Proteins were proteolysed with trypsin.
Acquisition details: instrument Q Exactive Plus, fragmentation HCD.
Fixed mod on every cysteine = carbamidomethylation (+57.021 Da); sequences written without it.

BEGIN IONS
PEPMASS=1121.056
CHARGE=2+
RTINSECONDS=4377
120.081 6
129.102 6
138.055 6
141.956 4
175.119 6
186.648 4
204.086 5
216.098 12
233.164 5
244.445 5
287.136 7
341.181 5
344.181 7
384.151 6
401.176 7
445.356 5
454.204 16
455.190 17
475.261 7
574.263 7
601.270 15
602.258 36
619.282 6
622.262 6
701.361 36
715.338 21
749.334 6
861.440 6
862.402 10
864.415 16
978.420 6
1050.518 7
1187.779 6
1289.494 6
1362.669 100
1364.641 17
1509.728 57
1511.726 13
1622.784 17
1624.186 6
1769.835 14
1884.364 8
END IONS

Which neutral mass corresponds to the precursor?
First m/z − 1.00728, then × 2: 2240.097 Da.

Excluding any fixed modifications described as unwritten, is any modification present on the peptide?
Nope.

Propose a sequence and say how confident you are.
NTGGAAFIFPNTSVYPEATQR
Confidence: highly likely
Other candidates: none

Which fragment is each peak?
y1	175.119
y4	475.261
y6	701.361
y7	864.415
y9	1050.518
y12	1362.669
y13	1509.728
b2	216.098
b5	401.176
b7	619.282
b5-NH3	384.151
b6-H2O	454.204
b6-NH3	455.190
b7-H2O	601.270
b7-NH3	602.258
b8-NH3	715.338
b9-NH3	862.402
TGGA internal	287.136
Imm-F	120.081

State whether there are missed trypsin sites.
Missed sites: 0.